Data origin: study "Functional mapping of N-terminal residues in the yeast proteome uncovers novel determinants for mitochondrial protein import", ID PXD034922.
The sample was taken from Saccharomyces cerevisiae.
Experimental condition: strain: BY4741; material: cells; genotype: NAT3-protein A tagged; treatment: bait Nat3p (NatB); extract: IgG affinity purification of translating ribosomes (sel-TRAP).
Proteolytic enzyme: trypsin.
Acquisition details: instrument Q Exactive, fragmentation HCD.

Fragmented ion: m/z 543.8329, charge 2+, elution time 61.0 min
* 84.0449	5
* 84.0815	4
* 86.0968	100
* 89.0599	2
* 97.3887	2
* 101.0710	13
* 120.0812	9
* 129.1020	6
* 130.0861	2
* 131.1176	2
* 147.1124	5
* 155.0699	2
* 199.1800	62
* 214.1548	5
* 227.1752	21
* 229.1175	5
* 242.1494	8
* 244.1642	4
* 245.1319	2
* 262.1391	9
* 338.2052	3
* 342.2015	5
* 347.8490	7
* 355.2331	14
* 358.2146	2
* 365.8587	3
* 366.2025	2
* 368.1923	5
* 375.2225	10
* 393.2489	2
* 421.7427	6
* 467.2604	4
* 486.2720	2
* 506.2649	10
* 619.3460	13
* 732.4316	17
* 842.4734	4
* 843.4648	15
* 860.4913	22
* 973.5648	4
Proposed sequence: IIQILMLDK 0.99
PTMs: none; Monoisotopic mass: 1085.6519 Da; Precursor mass error: -0.6 ppm; Bonds covered: 8 of 8; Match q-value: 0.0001; Observed mass: 1085.651 Da
Assigned peaks: 147.1124 is y1, 262.1391 is y2, 375.2225 is y3, 506.2649 is y4, 619.3460 is y5, 732.4316 is y6, 860.4913 is y7, 973.5648 is y8, 227.1752 is b2, 355.2331 is b3, 129.1020 is y1-H2O, 130.0861 is y1-NH3, 842.4734 is y7-H2O, 843.4648 is y7-NH3, 421.7427 is y7-H2O^2+, 338.2052 is b3-NH3, 199.1800 is a2, 214.1548 is internal IQ-CO, 229.1175 is internal LD, 242.1494 is internal IQ, 245.1319 is internal LM, 358.2146 is internal ILM, 486.2720 is internal QILM, 84.0449 is imm. Q-NH3, 84.0815 is imm. K-NH3, 86.0968 is imm. L/I, 101.0710 is imm. Q